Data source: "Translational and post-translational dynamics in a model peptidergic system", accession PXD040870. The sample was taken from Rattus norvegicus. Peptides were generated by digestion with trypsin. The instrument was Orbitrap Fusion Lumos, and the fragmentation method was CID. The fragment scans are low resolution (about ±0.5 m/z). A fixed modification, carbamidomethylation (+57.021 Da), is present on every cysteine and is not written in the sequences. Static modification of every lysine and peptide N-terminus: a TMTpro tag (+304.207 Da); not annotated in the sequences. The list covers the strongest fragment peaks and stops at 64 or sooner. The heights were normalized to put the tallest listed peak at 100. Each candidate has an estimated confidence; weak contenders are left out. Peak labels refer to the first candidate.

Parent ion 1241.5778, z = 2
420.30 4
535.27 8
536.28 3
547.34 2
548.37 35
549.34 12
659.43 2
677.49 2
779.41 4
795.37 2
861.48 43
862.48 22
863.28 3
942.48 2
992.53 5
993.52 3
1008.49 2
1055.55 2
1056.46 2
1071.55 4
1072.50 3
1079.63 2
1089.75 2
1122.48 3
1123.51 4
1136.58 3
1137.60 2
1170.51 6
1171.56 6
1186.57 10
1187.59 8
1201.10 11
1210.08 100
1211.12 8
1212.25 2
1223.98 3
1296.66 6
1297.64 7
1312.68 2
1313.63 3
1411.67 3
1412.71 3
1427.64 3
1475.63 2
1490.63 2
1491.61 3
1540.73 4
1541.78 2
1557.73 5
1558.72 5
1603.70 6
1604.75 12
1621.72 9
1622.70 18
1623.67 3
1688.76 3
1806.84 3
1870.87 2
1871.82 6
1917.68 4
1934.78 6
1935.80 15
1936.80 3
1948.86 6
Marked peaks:
548.37  y2 +PK
677.49  y3 +E
861.48  y5 +PS
992.53  y6 +M
1079.63  y7 +S
1136.58  y8 +G
1296.66  y9 +C
1411.67  y10 +D
1540.73  y11 +E
420.30  b1 +D
535.27  b2 +D
795.37  b4 +M[+15.9949]I
942.48  b5 +F
1071.55  b6 +E
1186.57  b7 +D
1490.63  b10 +CGS
1621.72  b11 +M
1934.78  b14 +PSE
659.43  y3-H2O
1603.70  b11-H2O
536.28  b2+i
549.34  y2+i
862.48  y5+i
993.52  y6+i
1072.50  b6+i
1137.60  y8+i
1187.59  b7+i
1412.71  y10+i
1541.78  y11+i
Leading candidate: DDM[+15.9949]IFEDCGSMPSEPK 99%
PTMs: oxidation on M3 | Molecular formula: C92[13C]14H166N20[15N]4O37S3 | Monoisotopic mass: 2481.1359 Da | Precursor error: +2.1 ppm | Matched intensity: 45% | Bond coverage: 12 of 15 | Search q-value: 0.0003 | Protein: Sodium/potassium-transporting ATPase subunit beta-1 (Atp1b1, P07340) | Position in protein: 119-134 | Order taken from the database: M3-I4, P12-S13, P15-K16